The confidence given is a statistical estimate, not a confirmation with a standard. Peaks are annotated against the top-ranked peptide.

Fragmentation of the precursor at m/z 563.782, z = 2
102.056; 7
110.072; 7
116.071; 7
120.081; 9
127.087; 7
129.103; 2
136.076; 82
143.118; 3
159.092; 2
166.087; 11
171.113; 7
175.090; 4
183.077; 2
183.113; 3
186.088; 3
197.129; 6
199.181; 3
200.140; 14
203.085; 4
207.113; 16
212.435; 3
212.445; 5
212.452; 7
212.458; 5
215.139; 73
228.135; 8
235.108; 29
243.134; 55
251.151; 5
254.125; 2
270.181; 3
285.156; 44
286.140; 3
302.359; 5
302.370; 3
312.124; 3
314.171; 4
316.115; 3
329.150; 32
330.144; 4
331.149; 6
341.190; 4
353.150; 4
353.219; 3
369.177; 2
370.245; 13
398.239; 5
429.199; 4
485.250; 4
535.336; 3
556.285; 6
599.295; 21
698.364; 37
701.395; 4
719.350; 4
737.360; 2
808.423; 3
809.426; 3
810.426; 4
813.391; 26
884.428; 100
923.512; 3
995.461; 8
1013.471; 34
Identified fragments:
y1: 166.087
y2: 329.150
y3: 485.250
y4: 599.295
y5: 698.364
y6: 813.391
y7: 884.428
y8: 1013.471
b2: 243.134
b3: 314.171
b4: 429.199
y8-18: 995.461
a2: 215.139
int ADV: 286.140
int EAD: 316.115
imm E: 102.056
imm F: 120.081
imm Y: 136.076
Shortlist:
- IEADVNRYF	99%
Modifications: none
Theoretical neutral mass: 1125.5455 Da
Cleavages seen: 8 of 8
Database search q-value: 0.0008
Order not shown by the fragments: none

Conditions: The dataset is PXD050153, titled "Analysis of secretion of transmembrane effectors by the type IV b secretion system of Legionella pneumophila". Sample origin: Legionella pneumophila. Proteolysis was carried out with trypsin. Spectra were acquired by HCD fragmentation; the instrument was Q Exactive.